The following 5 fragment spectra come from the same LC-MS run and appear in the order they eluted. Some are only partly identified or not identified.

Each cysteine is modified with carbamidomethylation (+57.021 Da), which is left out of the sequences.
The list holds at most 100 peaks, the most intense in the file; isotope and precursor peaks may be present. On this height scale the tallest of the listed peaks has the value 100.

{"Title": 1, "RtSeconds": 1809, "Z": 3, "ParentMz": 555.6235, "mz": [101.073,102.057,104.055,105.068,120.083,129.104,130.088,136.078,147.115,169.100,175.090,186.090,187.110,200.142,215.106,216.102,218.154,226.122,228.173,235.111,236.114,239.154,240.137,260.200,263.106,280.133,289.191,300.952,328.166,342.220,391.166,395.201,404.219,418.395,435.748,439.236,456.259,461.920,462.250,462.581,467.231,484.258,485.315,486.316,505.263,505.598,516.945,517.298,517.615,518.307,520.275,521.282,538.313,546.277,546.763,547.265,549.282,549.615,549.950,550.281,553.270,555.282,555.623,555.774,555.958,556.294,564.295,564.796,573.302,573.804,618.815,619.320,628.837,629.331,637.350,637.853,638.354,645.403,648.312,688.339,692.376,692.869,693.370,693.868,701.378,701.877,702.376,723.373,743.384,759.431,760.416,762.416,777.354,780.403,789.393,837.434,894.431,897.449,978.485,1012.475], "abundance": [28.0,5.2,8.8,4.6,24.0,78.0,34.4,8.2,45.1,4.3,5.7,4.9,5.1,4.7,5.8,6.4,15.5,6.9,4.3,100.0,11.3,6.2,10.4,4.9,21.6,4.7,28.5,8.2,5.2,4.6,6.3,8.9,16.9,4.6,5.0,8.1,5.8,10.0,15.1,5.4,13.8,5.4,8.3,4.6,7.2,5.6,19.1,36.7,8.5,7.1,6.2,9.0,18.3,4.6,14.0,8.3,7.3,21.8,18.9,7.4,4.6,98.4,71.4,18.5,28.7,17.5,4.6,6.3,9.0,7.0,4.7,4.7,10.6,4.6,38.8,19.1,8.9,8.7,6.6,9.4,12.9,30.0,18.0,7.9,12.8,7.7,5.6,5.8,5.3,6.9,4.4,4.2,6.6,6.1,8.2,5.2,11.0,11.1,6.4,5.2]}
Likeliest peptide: DFQKEEQNKIDAAK selected as M+1 (99%)
Ions assigned: 235.111 -> a2; 129.104 -> y1-H2O; 147.115 -> y1; 637.350 -> y11++; 130.088 -> y1-NH3; 692.869 -> y12-NH3++; 289.191 -> y3; 101.073 -> immonium Q; 120.083 -> immonium F; 549.615 -> parent-NH3+++; 263.106 -> b2; 516.945 -> y13+++; 637.853 -> y11++ M+1; 549.950 -> parent-NH3+++ M+1; 693.370 -> y12-NH3++ M+1; 404.219 -> y4; 218.154 -> y2; 692.376 -> y12-H2O++; 701.378 -> y12++; 236.114 -> a2 M+1; 628.837 -> y11-NH3++; 688.339 -> b11++; 573.302 -> y10++; 638.354 -> y11++ M+2; 645.403 -> y6; 693.868 -> y12-NH3++ M+2; 701.877 -> y12++ M+1; 550.281 -> parent-NH3+++ M+2; 549.282 -> parent-H2O+++; 573.804 -> y10++ M+1; 777.354 -> b6; 648.312 -> b5; 391.166 -> b3; 564.796 -> y10-H2O++ M+1; 702.376 -> y12++ M+2; 102.057 -> immonium E; 435.748 -> y8-NH3++; 200.142 -> y2-H2O; 564.295 -> y10-H2O++

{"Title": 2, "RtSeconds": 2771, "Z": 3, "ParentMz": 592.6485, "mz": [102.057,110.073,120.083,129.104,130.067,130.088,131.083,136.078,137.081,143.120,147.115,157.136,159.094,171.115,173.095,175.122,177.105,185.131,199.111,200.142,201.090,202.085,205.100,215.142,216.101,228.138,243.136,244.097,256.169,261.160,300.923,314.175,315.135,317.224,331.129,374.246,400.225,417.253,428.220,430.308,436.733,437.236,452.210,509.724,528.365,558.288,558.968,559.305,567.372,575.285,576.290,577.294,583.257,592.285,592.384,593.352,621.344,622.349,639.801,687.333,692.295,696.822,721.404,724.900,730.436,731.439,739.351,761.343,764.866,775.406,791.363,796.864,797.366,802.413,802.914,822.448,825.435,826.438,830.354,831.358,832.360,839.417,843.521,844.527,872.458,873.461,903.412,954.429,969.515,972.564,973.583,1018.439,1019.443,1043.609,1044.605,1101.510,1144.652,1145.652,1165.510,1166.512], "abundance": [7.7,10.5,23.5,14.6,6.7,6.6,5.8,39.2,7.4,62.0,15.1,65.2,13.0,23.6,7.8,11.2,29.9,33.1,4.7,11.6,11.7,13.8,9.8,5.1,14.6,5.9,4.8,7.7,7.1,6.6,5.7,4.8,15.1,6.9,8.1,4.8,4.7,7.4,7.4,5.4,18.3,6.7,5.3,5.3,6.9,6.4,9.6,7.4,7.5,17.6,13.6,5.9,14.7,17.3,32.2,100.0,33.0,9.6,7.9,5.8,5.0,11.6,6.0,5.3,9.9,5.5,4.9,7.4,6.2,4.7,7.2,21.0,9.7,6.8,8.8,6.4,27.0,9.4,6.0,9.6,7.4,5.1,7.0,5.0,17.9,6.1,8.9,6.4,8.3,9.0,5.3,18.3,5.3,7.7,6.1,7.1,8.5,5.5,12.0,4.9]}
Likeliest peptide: AVSNEETAEIYHLGIK selected as M+2 (98%)
Ions assigned: 143.120 -> a2; 136.078 -> immonium Y; 171.115 -> b2; 147.115 -> y1; 129.104 -> y1-H2O; 110.073 -> immonium H; 730.436 -> y6; 972.564 -> y8; 802.914 -> y14++ M+1; 1144.652 -> y10; 331.129 -> int. SNE; 1043.609 -> y9; 102.057 -> immonium E; 567.372 -> y5; 137.081 -> immonium Y M+1; 843.521 -> y7; 317.224 -> y3; 802.413 -> y14++; 130.088 -> y1-NH3; 1044.605 -> y9 M+1; 731.439 -> y6 M+1; 1145.652 -> y10 M+1; 430.308 -> y4; 844.527 -> y7 M+1; 314.175 -> int. AEI

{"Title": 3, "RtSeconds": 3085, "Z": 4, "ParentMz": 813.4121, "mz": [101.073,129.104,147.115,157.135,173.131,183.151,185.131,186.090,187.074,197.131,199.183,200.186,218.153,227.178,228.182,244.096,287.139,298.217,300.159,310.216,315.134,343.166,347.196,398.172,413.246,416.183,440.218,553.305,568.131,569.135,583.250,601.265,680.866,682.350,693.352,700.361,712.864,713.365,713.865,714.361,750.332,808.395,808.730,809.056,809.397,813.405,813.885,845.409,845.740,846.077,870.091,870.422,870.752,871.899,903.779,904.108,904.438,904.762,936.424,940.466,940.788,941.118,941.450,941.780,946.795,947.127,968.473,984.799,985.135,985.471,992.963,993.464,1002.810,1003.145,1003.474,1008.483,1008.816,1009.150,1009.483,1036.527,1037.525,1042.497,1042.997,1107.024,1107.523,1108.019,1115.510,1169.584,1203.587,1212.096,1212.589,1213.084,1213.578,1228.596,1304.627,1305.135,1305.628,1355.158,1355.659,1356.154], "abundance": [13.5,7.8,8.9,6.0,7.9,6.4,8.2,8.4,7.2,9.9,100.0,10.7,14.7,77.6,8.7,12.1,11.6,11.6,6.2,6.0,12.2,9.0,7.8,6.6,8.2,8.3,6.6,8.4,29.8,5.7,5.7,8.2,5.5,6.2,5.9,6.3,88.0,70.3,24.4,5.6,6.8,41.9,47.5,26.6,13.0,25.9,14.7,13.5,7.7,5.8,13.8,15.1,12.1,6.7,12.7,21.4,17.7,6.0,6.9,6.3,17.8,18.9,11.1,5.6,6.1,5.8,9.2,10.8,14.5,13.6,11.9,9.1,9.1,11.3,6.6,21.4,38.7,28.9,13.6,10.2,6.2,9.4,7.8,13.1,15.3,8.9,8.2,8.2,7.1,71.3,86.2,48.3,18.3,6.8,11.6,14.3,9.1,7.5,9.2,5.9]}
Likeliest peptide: ILADQTGQPIEVIEKDTDRDNFMSADEAK selected as M+1 (98%)
Ions assigned: 199.183 -> a2; 1212.589 -> y21++ M+1; 227.178 -> b2; 1212.096 -> y21++; 1213.084 -> y21++ M+2; 808.730 -> y21+++ M+1; 808.395 -> y21+++; 1008.816 -> y27+++ M+1; 1009.150 -> y27+++ M+2; 904.108 -> y24+++ M+1; 1008.483 -> y27+++; 1213.578 -> y21++ M+3; 904.438 -> y24+++ M+2; 1107.523 -> y19++ M+1; 870.422 -> y23+++ M+1; 218.153 -> y2; 985.135 -> y26+++ M+1; 1305.135 -> y23++ M+1; 870.091 -> y23+++; 1009.483 -> y27+++ M+3; 985.471 -> y26+++ M+2; 101.073 -> immonium Q; 1107.024 -> y19++; 903.779 -> y24+++; 315.134 -> int. ADQ; 870.752 -> y23+++ M+2; 244.096 -> int. DQ; 992.963 -> y17++; 1304.627 -> y23++; 298.217 -> b3; 287.139 -> int. QTG; 984.799 -> y26+++; 200.186 -> a2 M+1; 1042.497 -> y18++; 968.473 -> b26+++; 1355.659 -> y24++ M+1; 1305.628 -> y23++ M+2; 993.464 -> y17++ M+1; 1108.019 -> y19++ M+2; 147.115 -> y1; 228.182 -> b2 M+1; 186.090 -> int. GQ; 416.183 -> int. ADQT; 185.131 -> int. LA; 413.246 -> b4; 129.104 -> y1-H2O; 347.196 -> y3; 1042.997 -> y18++ M+1; 1355.158 -> y24++; 187.074 -> int. AD; 1203.587 -> y21-NH3++; 936.424 -> y16++; 750.332 -> y13++; 871.899 -> y15++; 682.350 -> b7-NH3; 300.159 -> int. LAD; 157.135 -> int. LA-CO; 1356.154 -> y24++ M+2

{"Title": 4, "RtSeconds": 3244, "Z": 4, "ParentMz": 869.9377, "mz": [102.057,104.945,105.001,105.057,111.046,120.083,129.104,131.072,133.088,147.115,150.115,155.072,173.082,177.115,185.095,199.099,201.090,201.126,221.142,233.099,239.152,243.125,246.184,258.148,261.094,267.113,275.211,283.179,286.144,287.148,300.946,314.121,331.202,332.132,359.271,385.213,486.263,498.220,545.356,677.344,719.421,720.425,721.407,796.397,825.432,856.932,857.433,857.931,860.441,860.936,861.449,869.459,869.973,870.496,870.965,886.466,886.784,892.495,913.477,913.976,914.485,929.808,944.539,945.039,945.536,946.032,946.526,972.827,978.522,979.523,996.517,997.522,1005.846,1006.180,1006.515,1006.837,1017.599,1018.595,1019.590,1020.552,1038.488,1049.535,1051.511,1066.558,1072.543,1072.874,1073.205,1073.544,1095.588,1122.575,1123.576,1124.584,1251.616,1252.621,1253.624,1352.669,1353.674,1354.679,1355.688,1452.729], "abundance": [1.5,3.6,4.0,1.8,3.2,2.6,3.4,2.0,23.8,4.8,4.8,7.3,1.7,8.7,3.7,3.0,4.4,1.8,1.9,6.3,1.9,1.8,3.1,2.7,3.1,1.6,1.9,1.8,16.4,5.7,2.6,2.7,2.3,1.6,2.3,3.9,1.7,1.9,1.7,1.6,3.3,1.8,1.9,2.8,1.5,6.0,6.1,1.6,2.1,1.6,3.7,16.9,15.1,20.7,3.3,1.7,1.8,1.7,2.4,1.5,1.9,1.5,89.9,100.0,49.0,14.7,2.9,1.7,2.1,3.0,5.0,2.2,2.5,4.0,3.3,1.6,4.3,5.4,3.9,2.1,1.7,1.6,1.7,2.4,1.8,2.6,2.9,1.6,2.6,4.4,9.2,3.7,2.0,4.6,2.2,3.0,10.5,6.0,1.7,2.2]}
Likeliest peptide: EMAETQEALNEKEFIGSASSDLVTVTM(+15.99)TGDKK selected as M+1 (80%); or EMAETQEALN(+0.98)EKEFIGSASSDLVTVTM(+15.99)TGDKK (5%)
Deamidation and a 13C precursor both add about 1 Da.
Ions assigned, taking the likeliest candidate: 233.099 -> a2; 857.433 -> y17++ M+1; 856.932 -> y17++; 996.517 -> y9; 147.115 -> y1; 1006.180 -> y28+++ M+1; 129.104 -> y1-H2O; 1006.515 -> y28+++ M+2; 261.094 -> b2; 1073.205 -> y30+++ M+2; 796.397 -> y7; 314.121 -> b3-H2O; 120.083 -> immonium F; 1072.874 -> y30+++ M+1; 1095.588 -> y10; 1005.846 -> y28+++; 913.477 -> y18++; 997.522 -> y9 M+1; 275.211 -> y2; 914.485 -> y18++ M+2; 1072.543 -> y30+++; 886.466 -> y25+++; 677.344 -> y6-H2O; 857.931 -> y17++ M+2; 332.132 -> b3; 1073.544 -> y30+++ M+3; 102.057 -> a1; 913.976 -> y18++ M+1

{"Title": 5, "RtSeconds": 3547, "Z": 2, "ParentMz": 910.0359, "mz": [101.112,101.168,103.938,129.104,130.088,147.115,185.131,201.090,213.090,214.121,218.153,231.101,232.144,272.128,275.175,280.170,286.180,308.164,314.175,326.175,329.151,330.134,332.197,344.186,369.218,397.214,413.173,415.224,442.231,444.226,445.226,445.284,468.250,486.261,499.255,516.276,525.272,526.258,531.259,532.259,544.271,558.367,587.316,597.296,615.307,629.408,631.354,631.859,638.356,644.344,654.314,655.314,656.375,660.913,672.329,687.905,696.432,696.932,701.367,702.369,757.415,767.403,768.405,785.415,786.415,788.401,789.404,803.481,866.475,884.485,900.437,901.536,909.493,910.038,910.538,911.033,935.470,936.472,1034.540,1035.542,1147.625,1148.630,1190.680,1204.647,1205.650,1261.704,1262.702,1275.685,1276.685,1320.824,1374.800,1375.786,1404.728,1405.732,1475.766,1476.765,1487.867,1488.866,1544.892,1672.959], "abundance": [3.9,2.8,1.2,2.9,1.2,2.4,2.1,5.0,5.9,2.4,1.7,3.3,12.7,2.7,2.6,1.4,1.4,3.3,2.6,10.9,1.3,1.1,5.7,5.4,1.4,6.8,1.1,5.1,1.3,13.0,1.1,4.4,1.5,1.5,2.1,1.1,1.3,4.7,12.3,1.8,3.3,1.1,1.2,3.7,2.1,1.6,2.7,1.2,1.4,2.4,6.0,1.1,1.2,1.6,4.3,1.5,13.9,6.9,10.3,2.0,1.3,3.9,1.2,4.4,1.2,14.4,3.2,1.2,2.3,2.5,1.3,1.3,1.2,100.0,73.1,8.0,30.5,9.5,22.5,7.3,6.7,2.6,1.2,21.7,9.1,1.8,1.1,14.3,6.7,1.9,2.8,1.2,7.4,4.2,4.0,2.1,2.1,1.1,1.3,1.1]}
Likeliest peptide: GGVVDAPERPLVAILGGAK (99%)
Ions assigned: 910.038 -> parent++; 910.538 -> parent++ M+1; 696.432 -> y14++; 911.033 -> parent++ M+2; 696.932 -> y14++ M+1; 332.197 -> y4; 445.284 -> y5; 129.104 -> y1-H2O; 1374.800 -> b14; 631.354 -> b13++; 275.175 -> y3; 214.121 -> b3; 147.115 -> y1; 1487.867 -> b15; 499.255 -> b6; 1320.824 -> y13; 1261.704 -> b13; 218.153 -> y2; 629.408 -> y7; 660.913 -> y13++; 687.905 -> b14++; 1544.892 -> b16; 901.536 -> parent-NH3++; 803.481 -> y16++; 587.316 -> b12-NH3++; 130.088 -> y1-NH3; 631.859 -> b13++ M+1; 1190.680 -> b12; 1672.959 -> b18; 1488.866 -> b15 M+1; 558.367 -> y6; 1262.702 -> b13 M+1

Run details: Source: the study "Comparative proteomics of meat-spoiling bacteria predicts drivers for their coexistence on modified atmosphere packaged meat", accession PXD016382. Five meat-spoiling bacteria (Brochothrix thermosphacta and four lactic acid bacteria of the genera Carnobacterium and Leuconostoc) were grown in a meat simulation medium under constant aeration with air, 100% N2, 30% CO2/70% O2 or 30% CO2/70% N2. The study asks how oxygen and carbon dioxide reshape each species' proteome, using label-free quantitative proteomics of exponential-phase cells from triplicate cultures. Conditions of this sample: material: bacterial cells; medium: meat simulation medium; time: exponential growth phase. Proteolytic enzyme: trypsin. Instrument: Q Exactive HF-X (fragmentation by HCD).